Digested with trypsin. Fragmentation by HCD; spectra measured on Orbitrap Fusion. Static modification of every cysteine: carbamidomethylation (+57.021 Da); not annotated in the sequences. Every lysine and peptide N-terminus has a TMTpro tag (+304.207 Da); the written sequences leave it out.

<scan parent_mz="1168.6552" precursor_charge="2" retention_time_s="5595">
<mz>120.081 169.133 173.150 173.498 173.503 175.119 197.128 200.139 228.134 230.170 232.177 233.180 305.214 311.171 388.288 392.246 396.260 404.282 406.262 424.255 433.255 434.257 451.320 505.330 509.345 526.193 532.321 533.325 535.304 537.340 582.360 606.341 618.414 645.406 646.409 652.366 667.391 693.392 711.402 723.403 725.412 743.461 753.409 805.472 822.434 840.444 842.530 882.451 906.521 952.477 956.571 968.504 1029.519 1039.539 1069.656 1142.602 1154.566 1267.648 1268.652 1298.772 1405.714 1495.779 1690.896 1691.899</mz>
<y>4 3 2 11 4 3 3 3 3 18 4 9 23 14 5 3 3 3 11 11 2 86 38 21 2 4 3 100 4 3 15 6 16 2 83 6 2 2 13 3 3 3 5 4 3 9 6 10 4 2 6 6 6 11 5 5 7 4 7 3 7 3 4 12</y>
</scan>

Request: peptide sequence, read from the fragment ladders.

The precursor m/z of 1168.6552 at charge 2+ translates to a neutral mass of 2335.296 Da.

y series | from C-terminus | start H2O + H+ (19.018):
y1 451.320: +432.302 = K(+304.21)
y2 582.360: +131.040 = M
y3 711.402: +129.042 = E
y4 840.444: +129.042 = E
y5 968.504: +128.060 = Q
y6 1039.539: +71.035 = A
y7 1154.566: +115.027 = D
y8 1267.648: +113.082 = L/I
y ion 1690.896: +423.248 = a gap (residues unknown)
Delta (MH+ - last y): 645.41 = a gap (residues unknown)

b series (read from the N-terminus; start 1.007, a proton):
b1 434.257: +433.250 = E with the terminal +304.21
b2 533.325: +99.068 = V
b3 646.409: +113.084 = L/I
b4 743.461: +97.052 = P
b5 842.530: +99.069 = V
b6 956.571: +114.041 = N
b7 1069.656: +113.085 = L/I

The assignment is EVIPVNILDAQEEMK, and calculation gives its mass as 2335.295 Da. Note that the steps do not separate L from I.

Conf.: confident
Peak identities:
- 169.133: internal PV-CO
- 197.128: internal PV
- 200.139: internal NI-CO
- 228.134: internal NI
- 305.214: whole tag
- 311.171: internal PVN
- 406.262: a1
- 424.255: internal IPVN
- 434.257: b1
- 451.320: y1
- 505.330: a2
- 533.325: b2
- 537.340: internal PVNIL
- 582.360: y2
- 618.414: a3
- 646.409: b3
- 652.366: internal PVNILD
- 693.392: y3-H2O
- 711.402: y3
- 743.461: b4
- 822.434: y4-H2O
- 840.444: y4
- 842.530: b5
- 956.571: b6
- 968.504: y5
- 1039.539: y6
- 1069.656: b7
- 1154.566: y7
- 1267.648: y8
- 1690.896: y12